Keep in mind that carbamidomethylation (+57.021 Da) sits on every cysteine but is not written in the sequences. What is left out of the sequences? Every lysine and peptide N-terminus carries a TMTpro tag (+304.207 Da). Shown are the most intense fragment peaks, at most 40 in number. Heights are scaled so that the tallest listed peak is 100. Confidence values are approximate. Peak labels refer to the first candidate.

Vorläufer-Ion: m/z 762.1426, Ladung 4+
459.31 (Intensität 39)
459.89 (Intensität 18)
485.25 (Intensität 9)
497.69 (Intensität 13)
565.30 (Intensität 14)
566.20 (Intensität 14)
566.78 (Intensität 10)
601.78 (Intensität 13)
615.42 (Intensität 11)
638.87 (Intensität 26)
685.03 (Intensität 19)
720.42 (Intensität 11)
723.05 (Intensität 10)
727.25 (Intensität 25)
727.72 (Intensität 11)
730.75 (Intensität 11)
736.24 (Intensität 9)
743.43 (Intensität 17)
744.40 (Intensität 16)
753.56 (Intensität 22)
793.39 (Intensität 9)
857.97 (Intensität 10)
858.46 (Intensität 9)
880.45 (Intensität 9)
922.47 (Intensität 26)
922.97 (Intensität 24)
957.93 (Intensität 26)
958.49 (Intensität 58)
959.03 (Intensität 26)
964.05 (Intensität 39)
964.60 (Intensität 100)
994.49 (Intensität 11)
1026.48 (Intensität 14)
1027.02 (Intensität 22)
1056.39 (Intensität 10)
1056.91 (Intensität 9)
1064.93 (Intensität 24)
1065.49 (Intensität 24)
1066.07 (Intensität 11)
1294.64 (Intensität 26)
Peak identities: 459.31 -> y5(2+); 485.25 -> y4; 497.69 -> b5(2+); 601.78 -> b7(2+); 615.42 -> b2; 685.03 -> y15(3+); 723.05 -> y16(3+); 743.43 -> b3; 793.39 -> y11(2+); 857.97 -> y12(2+); 880.45 -> b4; 922.47 -> y13(2+); 958.49 -> y14(2+); 994.49 -> b5; 1027.02 -> y15(2+); 1064.93 -> b15(2+)
Ranking:
- FYQHNHAEEFSFATDKPNVR (very strong, 99%)
Modified residues: only the fixed ones | Precursor error: +0.8 ppm | Explained intensity: 37% | Cleavages seen: 10 of 19 | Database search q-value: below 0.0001 | Taxon: Streptomyces formicae | Measured neutral mass: 3044.541 Da

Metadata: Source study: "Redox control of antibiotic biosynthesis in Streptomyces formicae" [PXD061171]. Taxonomy: Streptomyces formicae. Sample conditions: material: whole-cell biomass; medium: SFM agar; time: 5 days growth. The protease used was trypsin. The instrument was Orbitrap Eclipse, and the fragmentation method was CID. Fragment m/z values are accurate only to about 0.5.